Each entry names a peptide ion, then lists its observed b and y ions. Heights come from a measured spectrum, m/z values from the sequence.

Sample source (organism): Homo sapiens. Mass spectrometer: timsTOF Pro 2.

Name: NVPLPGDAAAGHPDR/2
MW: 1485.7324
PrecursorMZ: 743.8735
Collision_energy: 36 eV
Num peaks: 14
311.17 54 b3
387.20 62 y3
424.26 64 b4
521.31 60 b5
581.28 51 y5
652.32 45 y6
693.36 38 b7
723.35 49 y7
794.39 41 y8
835.43 45 b9
909.42 55 y9
1063.49 100 y11
1176.58 21 y12
1273.63 17 y13

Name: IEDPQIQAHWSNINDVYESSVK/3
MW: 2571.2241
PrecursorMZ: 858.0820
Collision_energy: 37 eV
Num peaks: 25
358.16 66 b3
455.21 78 b4
549.29 49 y5
577.29 69 y10(2+)
583.27 70 b5
609.80 100 b10(2+)
653.31 37 b11(2+)
696.36 80 b6
712.35 65 y6
811.42 35 y7
823.90 33 b14(2+)
874.92 84 y15(2+)
895.45 58 b8
926.45 48 y8
938.94 60 y16(2+)
995.49 62 y17(2+)
1012.48 97 b17(2+)
1040.49 33 y9
1059.52 36 y18(2+)
1108.04 72 y19(2+)
1153.57 45 y10
1165.56 74 y20(2+)
1230.08 45 y21(2+)
1267.62 24 y11
1354.65 38 y12

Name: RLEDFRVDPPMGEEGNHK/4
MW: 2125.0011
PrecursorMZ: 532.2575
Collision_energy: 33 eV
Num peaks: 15
399.24 31 b3
455.24 33 y4
458.75 40 b7(2+)
514.26 29 b4
516.27 54 b8(2+)
564.79 100 b9(2+)
584.28 25 y5
613.32 44 b10(2+)
661.33 21 b5
713.32 37 y6
770.34 25 y7
817.43 9 b6
836.39 29 b14(2+)
901.38 20 y8
1031.53 27 b8

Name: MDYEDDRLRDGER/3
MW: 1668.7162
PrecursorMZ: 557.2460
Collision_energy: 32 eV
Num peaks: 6
361.18 100 y3
451.25 88 y7(2+)
476.21 34 y4
712.33 68 y11(2+)
745.40 38 y6
1366.57 29 b11

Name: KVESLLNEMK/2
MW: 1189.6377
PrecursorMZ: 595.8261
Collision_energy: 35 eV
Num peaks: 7
278.15 100 y2
521.24 59 y4
557.33 40 b5
634.32 54 y5
670.41 78 b6
913.50 24 b8
963.48 63 y8

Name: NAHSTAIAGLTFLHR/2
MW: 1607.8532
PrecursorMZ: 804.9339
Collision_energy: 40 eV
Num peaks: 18
312.18 28 y2
323.15 66 b3
410.18 100 b4
425.26 100 y3
511.23 95 b5
582.26 59 b6
673.38 56 y5
695.35 70 b7
766.38 45 b8
786.46 28 y6
823.41 33 b9
843.48 86 y7
914.52 69 y8
1027.60 10 y9
1037.54 55 b11
1098.64 10 y10
1199.69 44 y11
1286.72 38 y12

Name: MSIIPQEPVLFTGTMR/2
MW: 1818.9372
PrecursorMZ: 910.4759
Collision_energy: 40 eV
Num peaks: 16
219.08 60 b2
332.16 46 b3
445.25 73 b4
464.23 71 y4
565.28 100 y5
670.36 11 b6
712.34 72 y6
799.40 53 b7
825.43 33 y7
924.50 22 y8
995.52 59 b9
1021.55 54 y9
1150.59 77 y10
1278.65 20 y11
1375.70 61 y12
1488.79 46 y13